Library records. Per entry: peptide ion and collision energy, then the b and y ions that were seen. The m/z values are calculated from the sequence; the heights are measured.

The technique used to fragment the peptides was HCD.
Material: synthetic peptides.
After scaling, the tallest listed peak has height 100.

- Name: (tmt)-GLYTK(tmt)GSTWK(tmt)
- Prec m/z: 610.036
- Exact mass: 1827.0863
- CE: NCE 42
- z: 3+
        mz         RA annotation
  376.2757        100         y1
  400.2757         91         b2
  287.1917         88         b1
  563.3391         58         b3
  807.4562         57         y5
  562.3550         50         y2
  664.3867         36         b4
  663.4027         31         y3
  633.8765         30       b8++
  583.3527         29       b7++
  714.9162         24       y8++
  750.4348         24         y4
  633.3845         23       y7++
  511.3260         19       b5++
  582.8607         17       y6++
  539.8367          9       b6++
  726.9162          8       b9++
  771.4583          8       y9++
 1266.7458          6         b8
 1164.7141          3         y6

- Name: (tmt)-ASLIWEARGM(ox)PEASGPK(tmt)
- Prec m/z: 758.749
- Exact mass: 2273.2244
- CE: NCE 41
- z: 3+
        mz         RA annotation
  614.4075        100         b4
  501.3234         89         b3
  473.3285         85         y2
  388.2393         63         b2
  530.3500         56         y3
  617.3820         44         y4
  301.2073         42         b1
  688.4191         39         y5
  914.5145         36         y7
  929.5294         35         b6
  800.4868         29         b5
  376.2757         21         y1
 1000.5665         14         b7
  578.8375         12       b8++
  457.7609          7       y7++
  817.4617          7         y6
  607.3481          6       b9++
  237.1679          3       y2++
  265.6786          2       y3++
  673.3584          2      y11++

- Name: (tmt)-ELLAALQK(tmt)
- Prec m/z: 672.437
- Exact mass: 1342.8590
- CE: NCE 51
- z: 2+
        mz         RA annotation
  359.2128        100         b1
  472.2969         49         b2
  585.3809         28         b3
  656.4180         17         b4
  376.2757         12         y1
  504.3343          6         y2
  727.4551          4         b5
  617.4184          2         y3
  688.4555          1         y4

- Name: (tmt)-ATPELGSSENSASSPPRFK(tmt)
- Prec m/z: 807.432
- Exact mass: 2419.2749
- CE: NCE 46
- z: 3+
        mz         RA annotation
  301.2073        100         b1
  402.2550         68         b2
  628.3503         66         b4
  523.3442         26         y2
  376.2757         24         y1
  873.5508         17         y5
  798.4559         15         b6
  437.2790         13       y5++
  741.4344         13         b5
 1047.6149          8         y7
  776.4980          6         y4
  885.4879          6         b7
  960.5828          6         y6
 1101.5625          6         b9
 1118.6520          6         y8
 1205.6840          5         y9
 1319.7269          5        y10
  480.7950          4       y6++
  603.3456          4       y9++
  679.4453          3         y3
  768.4044          3      y12++
  972.5200          3         b8
 1622.8336          2        y13
 1679.8550          2        y14